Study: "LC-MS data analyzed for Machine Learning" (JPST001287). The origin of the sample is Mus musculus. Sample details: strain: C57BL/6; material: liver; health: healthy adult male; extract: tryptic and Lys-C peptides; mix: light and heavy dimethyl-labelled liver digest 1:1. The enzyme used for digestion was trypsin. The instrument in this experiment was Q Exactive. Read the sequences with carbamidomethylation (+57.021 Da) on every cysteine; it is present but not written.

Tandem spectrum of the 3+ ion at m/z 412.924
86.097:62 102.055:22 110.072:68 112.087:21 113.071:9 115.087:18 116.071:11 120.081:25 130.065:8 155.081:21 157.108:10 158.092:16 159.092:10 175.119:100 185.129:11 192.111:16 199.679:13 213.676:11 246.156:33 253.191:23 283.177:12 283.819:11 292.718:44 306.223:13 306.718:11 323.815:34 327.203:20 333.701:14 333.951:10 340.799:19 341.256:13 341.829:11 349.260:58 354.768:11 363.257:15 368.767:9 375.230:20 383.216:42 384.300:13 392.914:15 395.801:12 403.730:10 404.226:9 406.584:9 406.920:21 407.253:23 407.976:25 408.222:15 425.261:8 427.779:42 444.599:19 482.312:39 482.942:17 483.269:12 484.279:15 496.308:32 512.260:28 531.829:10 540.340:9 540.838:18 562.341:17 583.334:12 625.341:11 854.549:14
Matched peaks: 86.097 is immonium L/I; 102.055 is immonium E; 110.072 is immonium H; 112.087 is immonium R-NH3; 157.108 is y1-H2O; 158.092 is y1-NH3; 159.092 is immonium W; 175.119 is y1; 192.111 is y3++; 213.676 is b3++; 246.156 is y2; 253.191 is b2-NH3; 306.718 is b4++; 363.257 is b5++; 375.230 is y8+++; 383.216 is y3; 406.920 is p-H2O+++; 407.253 is p-NH3+++; 427.779 is b6++; 484.279 is y7++; 496.308 is b7++; 512.260 is y4; 531.829 is b8++; 562.341 is y8++; 625.341 is y5; 854.549 is b6
Leading candidate: IK[Dimethyl]K[Dimethyl]WLEHAR
P(correct): 0.90
Competing matches: nothing close
PTMs: dimethylation on K2 and dimethylation on K3 | Formula: C59H97N17O12 | Monoisotopic mass: 1235.7503 Da | Cleavages seen: 8 of 8 | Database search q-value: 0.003 | Source protein: Delta-1-pyrroline-5-carboxylate dehydrogenase, mitochondrial (Aldh4a1, Q8CHT0) | Position in protein: 399-407 | Organism: Mus musculus | Measured neutral mass: 1235.750 Da | Order taken from the database: none